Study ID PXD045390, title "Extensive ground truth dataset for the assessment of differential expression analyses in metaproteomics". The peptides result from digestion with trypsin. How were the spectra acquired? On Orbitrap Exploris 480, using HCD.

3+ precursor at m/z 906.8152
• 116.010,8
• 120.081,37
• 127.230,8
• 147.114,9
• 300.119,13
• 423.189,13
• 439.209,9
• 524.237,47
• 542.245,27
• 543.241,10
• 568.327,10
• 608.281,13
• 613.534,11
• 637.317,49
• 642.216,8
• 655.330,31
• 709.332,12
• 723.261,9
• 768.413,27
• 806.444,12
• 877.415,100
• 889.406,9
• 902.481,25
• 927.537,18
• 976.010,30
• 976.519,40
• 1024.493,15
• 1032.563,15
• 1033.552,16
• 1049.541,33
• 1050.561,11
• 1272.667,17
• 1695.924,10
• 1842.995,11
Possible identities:
1. (pyro)-QLSETLLFGSGRPLVLFPATSVC(cam)SR - strong
Modifications: cyclisation to pyroglutamate on the N-terminus and carbamidomethylation on C23
Theoretical neutral mass: 2717.4211 Da
Explained intensity: 71%
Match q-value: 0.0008
Source protein: Universal stress response protein (RL1872, Q1MI44)
Protein positions: 126-150
Species: Rhizobium johnstonii
Marked peaks:
• 116.010,8 [n/a]
• 120.081,37 [immonium F]
• 127.230,8 [n/a]
• 147.114,9 [n/a]
• 300.119,13 [n/a]
• 423.189,13 [b4-H2O]
• 439.209,9 [y8^2]
• 524.237,47 [b5-H2O]
• 542.245,27 [b5]
• 543.241,10 [n/a]
• 568.327,10 [n/a]
• 608.281,13 [y5]
• 613.534,11 [n/a]
• 637.317,49 [b6-H2O]
• 642.216,8 [n/a]
• 655.330,31 [b6]
• 709.332,12 [y6]
• 723.261,9 [n/a]
• 768.413,27 [b7]
• 806.444,12 [n/a]
• 877.415,100 [y8]
• 889.406,9 [n/a]
• 902.481,25 [y17^2]
• 927.537,18 [n/a]
• 976.010,30 [y18^2]
• 976.519,40 [y18^2+i]
• 1024.493,15 [y9]
• 1032.563,15 [y19^2]
• 1033.552,16 [n/a]
• 1049.541,33 [n/a]
• 1050.561,11 [n/a]
• 1272.667,17 [b12]
• 1695.924,10 [n/a]
• 1842.995,11 [n/a]